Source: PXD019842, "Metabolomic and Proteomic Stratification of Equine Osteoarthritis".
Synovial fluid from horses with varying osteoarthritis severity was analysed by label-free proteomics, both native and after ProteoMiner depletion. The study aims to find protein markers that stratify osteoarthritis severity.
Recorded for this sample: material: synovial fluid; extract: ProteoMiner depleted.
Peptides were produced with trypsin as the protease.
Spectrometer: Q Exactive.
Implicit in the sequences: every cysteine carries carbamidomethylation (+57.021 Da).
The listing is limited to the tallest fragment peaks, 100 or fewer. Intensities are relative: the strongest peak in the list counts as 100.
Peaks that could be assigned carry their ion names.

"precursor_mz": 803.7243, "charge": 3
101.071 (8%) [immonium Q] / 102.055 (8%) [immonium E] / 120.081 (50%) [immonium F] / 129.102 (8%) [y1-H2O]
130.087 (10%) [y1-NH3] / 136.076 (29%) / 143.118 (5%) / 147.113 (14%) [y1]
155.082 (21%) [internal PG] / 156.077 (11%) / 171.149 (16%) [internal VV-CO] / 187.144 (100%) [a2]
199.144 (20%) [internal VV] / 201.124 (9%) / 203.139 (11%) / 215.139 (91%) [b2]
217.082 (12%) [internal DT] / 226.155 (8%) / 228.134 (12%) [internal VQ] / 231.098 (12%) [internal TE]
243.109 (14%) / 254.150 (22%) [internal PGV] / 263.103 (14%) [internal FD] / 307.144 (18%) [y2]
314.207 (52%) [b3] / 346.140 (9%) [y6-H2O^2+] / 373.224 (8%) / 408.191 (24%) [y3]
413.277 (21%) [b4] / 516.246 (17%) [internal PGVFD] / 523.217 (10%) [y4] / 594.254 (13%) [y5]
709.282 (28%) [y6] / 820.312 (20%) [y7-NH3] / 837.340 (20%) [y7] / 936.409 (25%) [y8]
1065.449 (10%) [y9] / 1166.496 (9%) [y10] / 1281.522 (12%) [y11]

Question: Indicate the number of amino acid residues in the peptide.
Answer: 22 residues long.

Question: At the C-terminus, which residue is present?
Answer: K = lysine.

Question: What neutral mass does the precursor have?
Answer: Mass (neutral) 2408.151 Da, computed as (m/z − 1.00728) × 3.

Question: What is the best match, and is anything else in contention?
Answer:
1. TIVVVDTPGVFDTEVQDADTCK (firm, 99%)

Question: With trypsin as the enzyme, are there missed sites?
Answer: Missed sites: 0.

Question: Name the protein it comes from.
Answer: AIG1-type G domain-containing protein (F7BTI3), residues 82 to 103; number of other genes with the same peptide: 1.

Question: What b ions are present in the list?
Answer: b2, b3 and b4.